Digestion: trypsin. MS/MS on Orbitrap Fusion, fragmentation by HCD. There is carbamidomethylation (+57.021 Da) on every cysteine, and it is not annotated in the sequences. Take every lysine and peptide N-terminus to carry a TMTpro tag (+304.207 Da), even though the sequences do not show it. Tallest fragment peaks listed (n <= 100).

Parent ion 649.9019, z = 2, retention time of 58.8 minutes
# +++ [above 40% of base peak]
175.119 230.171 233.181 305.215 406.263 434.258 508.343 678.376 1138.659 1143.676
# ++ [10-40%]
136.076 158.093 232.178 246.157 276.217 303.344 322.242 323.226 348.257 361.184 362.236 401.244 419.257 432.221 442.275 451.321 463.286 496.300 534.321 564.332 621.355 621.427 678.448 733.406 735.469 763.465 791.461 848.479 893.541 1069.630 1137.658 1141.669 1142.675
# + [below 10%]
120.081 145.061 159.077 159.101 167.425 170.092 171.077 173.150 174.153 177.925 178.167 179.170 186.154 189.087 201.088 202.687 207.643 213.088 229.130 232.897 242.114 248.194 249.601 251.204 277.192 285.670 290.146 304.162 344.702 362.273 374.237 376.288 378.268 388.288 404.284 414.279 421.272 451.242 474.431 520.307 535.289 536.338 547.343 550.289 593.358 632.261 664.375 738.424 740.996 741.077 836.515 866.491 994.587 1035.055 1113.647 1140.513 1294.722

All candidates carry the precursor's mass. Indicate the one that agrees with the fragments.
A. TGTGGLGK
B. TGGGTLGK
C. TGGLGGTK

Choice A (TGTGGLGK). Matched b and y ions: 14 for A, 11 for B and 7 for C.

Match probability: 99%
Assigned peaks: 305.215 (whole tag) | 378.268 (a1) | 406.263 (b1) | 451.321 (y1) | 463.286 (b2) | 508.343 (y2) | 536.338 (a3) | 564.332 (b3) | 593.358 (a4) | 621.355 (b4) | 621.427 (y3) | 678.376 (b5) | 678.448 (y4) | 735.469 (y5) | 763.465 (a6) | 791.461 (b6) | 836.515 (y6) | 848.479 (b7) | 893.541 (y7)